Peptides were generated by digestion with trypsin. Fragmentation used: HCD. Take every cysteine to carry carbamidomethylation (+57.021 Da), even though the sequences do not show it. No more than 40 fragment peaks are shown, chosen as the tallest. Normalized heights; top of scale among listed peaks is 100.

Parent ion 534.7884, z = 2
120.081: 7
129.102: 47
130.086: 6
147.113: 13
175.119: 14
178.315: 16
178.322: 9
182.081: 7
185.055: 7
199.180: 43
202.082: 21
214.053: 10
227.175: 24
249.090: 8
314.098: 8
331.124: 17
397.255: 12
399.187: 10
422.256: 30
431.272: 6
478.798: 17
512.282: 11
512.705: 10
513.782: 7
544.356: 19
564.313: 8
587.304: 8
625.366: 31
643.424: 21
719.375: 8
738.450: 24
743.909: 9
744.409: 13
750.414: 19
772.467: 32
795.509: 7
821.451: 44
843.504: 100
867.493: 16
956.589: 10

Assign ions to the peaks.
129.102 [y1-H2O]; 130.086 [y1-NH3]; 147.113 [y1]; 185.055 [b2-NH3]; 202.082 [b2]; 314.098 [b3-NH3]; 331.124 [b3]; 397.255 [y3]; 512.282 [y4]; 625.366 [y5]; 738.450 [y6]; 867.493 [y7]

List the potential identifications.
SNEILDHLK
Confidence: high

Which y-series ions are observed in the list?
y1, y3, y4, y5, y6 and y7.

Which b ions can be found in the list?
b2 and b3.